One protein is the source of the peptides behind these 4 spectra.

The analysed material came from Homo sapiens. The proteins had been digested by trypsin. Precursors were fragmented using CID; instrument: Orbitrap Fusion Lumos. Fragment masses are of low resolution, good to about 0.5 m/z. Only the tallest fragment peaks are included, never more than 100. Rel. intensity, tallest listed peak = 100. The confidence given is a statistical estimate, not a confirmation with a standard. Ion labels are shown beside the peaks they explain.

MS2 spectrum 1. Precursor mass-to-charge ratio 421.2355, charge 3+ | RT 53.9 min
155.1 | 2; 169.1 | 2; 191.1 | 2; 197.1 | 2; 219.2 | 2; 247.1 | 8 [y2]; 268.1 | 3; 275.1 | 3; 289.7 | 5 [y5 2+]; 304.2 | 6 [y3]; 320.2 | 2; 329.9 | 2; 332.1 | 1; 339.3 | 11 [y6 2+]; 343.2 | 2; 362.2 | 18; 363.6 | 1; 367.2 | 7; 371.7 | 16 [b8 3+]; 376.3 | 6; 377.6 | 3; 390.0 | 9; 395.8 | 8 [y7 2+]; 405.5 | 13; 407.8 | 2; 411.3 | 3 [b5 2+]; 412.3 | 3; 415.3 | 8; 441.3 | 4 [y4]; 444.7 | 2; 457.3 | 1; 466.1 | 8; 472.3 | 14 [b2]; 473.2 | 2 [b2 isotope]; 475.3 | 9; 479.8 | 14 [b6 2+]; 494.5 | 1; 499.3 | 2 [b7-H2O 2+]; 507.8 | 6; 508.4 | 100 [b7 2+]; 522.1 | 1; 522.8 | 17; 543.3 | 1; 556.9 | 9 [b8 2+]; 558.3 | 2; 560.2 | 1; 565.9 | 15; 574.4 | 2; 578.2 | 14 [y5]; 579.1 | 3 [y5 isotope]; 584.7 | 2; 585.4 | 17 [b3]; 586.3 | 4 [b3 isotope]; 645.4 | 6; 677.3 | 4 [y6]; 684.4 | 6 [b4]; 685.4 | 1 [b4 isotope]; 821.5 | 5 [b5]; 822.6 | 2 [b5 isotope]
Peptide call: (tmt)-LELVHHGPM (0.99)

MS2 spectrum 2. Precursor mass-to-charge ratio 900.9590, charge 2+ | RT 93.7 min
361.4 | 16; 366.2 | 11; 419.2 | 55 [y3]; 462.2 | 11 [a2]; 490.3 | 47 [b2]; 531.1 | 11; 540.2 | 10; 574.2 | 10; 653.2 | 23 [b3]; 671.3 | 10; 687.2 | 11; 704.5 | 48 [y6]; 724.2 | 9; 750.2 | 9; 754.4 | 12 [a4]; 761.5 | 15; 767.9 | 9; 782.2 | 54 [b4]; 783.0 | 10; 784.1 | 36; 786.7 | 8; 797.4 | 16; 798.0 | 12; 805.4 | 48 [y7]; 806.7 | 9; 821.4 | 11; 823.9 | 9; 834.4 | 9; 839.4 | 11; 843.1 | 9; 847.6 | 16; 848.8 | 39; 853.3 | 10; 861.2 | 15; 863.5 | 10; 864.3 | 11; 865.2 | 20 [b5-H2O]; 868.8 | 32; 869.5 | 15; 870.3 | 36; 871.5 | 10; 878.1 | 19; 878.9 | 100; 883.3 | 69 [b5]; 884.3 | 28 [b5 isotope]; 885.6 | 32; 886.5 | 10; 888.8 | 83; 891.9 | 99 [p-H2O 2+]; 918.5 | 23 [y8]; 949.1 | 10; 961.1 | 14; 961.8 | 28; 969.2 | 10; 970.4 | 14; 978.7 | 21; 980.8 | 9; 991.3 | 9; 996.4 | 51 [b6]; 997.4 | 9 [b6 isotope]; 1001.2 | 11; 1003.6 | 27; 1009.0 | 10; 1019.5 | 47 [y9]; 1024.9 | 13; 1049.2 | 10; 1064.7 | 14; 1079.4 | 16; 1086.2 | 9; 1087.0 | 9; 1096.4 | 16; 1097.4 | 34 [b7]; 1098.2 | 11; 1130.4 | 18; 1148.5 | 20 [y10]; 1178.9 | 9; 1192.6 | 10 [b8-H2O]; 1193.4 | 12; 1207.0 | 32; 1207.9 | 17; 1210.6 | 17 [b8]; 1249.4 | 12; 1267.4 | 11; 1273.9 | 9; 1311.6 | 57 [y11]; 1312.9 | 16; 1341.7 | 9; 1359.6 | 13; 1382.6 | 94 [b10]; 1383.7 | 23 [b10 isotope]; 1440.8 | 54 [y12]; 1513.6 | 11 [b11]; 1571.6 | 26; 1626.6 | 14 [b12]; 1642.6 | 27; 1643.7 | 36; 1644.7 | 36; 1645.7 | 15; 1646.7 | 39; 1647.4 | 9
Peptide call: (tmt)-MEYETLTLGDMIR (0.99)

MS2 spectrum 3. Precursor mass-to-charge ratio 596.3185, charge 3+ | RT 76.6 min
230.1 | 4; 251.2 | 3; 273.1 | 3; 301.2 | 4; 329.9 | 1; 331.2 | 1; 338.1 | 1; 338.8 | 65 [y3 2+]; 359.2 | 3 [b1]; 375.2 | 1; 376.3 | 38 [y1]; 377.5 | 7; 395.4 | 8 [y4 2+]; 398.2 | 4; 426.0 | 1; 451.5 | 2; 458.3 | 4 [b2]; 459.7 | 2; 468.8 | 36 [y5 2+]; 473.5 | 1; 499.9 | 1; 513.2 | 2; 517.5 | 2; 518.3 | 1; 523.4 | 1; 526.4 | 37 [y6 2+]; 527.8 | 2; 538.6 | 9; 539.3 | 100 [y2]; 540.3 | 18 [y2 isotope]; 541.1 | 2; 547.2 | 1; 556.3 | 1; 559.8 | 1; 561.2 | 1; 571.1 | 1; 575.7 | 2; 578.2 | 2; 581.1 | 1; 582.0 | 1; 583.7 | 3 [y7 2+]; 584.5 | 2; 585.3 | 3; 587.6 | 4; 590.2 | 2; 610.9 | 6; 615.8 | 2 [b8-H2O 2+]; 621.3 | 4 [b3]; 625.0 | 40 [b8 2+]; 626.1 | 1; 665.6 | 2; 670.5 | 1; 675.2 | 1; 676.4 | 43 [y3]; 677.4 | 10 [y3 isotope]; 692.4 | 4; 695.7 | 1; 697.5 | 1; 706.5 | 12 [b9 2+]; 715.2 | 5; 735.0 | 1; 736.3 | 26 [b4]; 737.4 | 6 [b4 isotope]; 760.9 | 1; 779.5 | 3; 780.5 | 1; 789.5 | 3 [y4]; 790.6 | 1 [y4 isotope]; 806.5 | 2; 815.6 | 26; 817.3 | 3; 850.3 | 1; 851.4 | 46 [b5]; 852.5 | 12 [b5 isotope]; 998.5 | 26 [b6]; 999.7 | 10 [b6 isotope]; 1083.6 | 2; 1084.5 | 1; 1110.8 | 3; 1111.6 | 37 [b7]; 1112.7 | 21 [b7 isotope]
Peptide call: (tmt)-EVYDDFLHYK(tmt) (0.99)

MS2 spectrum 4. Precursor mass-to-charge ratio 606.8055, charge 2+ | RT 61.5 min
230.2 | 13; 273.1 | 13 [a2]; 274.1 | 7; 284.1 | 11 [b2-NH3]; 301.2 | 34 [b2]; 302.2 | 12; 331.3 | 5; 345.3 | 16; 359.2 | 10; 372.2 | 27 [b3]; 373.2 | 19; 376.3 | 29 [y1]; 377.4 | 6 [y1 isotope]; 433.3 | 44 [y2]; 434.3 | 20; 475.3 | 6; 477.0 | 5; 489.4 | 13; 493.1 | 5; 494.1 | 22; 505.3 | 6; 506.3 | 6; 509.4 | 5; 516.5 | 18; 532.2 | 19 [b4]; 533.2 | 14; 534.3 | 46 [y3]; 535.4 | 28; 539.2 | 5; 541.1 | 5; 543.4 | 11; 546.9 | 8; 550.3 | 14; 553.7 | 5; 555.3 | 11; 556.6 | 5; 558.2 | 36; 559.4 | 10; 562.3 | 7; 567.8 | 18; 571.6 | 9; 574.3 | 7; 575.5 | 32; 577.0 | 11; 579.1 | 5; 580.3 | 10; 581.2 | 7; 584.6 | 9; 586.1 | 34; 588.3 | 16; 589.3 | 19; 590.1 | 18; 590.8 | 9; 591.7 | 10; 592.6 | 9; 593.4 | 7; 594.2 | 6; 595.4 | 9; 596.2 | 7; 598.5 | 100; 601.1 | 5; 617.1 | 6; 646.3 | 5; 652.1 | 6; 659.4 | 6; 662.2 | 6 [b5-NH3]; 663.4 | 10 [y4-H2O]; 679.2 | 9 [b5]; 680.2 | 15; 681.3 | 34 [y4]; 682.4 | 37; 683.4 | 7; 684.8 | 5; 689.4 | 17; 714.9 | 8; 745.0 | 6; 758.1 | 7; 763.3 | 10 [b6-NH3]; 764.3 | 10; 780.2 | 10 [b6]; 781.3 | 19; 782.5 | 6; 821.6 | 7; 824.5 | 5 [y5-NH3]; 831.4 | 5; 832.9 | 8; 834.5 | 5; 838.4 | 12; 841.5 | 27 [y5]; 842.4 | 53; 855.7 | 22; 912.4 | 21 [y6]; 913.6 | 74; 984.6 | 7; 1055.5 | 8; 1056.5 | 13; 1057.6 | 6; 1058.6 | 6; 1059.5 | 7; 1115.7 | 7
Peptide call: NWAC(cam)FTGK(tmt) (0.99)

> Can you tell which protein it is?
Dipeptidyl peptidase 1 (CTSC, P53634).

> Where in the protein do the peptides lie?
NWACFTGK (133-140), MEYETLTLGDMIR (191-203), LELVHHGPM (362-370), EVYDDFLHYK (375-384).

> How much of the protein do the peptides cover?
9% of the sequence (40 out of 463 residues).